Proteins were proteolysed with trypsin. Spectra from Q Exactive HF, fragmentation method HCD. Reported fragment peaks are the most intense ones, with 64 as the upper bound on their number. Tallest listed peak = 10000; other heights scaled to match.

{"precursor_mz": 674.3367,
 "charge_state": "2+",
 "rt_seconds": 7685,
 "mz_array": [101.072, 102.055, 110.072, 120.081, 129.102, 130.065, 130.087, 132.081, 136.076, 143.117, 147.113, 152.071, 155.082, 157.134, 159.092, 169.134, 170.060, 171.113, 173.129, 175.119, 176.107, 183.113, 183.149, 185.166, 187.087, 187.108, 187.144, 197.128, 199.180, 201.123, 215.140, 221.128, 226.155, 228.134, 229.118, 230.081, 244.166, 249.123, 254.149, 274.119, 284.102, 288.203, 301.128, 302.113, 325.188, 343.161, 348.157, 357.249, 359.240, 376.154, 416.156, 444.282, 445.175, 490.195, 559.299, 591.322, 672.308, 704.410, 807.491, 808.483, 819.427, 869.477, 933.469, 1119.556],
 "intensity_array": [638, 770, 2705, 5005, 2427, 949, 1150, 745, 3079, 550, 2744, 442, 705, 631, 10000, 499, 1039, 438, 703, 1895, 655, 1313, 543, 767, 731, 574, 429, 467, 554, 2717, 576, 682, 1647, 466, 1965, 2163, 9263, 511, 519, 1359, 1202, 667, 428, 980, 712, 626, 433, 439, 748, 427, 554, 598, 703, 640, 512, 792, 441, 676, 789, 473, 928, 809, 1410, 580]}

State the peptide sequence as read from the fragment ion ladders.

A precursor at m/z 674.3367 with charge 2+ means a neutral mass of 1346.659 Da.

From a start of water plus a proton (19.018), the y ions read from the C-terminal end:
y1 147.113: +128.095 = K
y2 244.166: +97.053 = P
y3 357.249: +113.083 = L/I
y4 444.282: +87.033 = S
y5 591.322: +147.040 = M(+15.99)
y6 704.410: +113.088 = L/I
y7 819.427: +115.017 = D
y8 933.469: +114.042 = N
y9 1119.556: +186.087 = W
Intact peptide (MH+) less the final y ion: 228.11 = tentatively D + L/I, or E + V, or M + P, order unknown

Reading, N- to C-terminus: [228.11]WNDLM(ox)SLPK (unresolved stretches are given as masses). L is written for L/I.

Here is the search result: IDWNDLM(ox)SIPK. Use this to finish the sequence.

228.11 = ID (calculated 228.111)
Total: 1346.654 Da calculated, 1346.659 Da from the precursor.

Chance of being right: 0.99
Annotation:
W immonium	159.092
y2+	244.166
y1+	147.113
a2+	201.123
y1-H2O+	129.102
b2+	229.118
y2-H2O+	226.155
y8+	933.469
int DW-CO	274.119
y1-NH3+	130.087
int DW	302.113
y7+	819.427
y8-CH4SO+	869.477
y5+	591.322
y6+	704.410
int NDLM(ox)	490.195
int NDL	343.161
y4+	444.282
y9+	1119.556
int DWN	416.156
y3+	357.249
int LM(ox)S	348.157
int WN	301.128
int DLM(ox)	376.154